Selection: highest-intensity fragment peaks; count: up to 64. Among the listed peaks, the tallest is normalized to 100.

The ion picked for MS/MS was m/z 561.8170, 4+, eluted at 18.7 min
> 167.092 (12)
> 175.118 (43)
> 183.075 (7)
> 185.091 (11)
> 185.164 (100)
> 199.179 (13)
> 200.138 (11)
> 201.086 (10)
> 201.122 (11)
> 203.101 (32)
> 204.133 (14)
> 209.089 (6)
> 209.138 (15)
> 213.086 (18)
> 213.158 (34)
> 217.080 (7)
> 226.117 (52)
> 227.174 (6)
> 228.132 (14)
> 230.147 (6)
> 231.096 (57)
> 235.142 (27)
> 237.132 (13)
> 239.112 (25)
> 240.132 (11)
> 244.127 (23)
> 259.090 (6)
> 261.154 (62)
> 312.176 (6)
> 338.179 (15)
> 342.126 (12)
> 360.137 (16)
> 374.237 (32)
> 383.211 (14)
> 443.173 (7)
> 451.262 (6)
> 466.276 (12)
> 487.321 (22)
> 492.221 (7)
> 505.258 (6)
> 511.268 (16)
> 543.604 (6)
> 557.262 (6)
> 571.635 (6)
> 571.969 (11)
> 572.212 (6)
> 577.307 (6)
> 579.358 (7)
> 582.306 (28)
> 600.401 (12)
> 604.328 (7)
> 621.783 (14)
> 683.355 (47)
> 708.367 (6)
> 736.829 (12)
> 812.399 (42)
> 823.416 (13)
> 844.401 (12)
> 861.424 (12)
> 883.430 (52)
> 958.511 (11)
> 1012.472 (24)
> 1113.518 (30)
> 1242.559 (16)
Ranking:
#1 KTHVILHSNQKDENLLINK (99%)
Modified residues: none
Calculated mass: 2243.2386 Da
Precursor error: +0.1 ppm
Explained intensity: 16%
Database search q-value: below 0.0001
From protein: Calreticulin (PHATRDRAFT_41172, B7GDH4)
Peaks accounted for: y2 = 261.154, y3 = 374.237, y2-NH3 = 244.127, y4 = 487.321, b4 = 466.276, y5 = 600.401, y8 = 958.511, b5 = 579.358, b2 = 230.147, y12++ = 708.367
Probably co-isolated: IVTEETEAETAQAHR/3 at m/z 562.28, with y1 = 175.118, b2 = 213.158, y2 = 312.176, y3 = 383.211, y4 = 511.268, y5 = 582.306, y6 = 683.355, y7 = 812.399, y8 = 883.430, y9 = 1012.472, y10 = 1113.518, y11 = 1242.559

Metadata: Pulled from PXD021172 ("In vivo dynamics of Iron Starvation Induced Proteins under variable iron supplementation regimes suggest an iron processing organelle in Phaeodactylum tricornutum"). The sample is from Phaeodactylum tricornutum. Conditions of this sample: material: cells. Protein digestion was performed with trypsin. Recorded on Q Exactive Plus.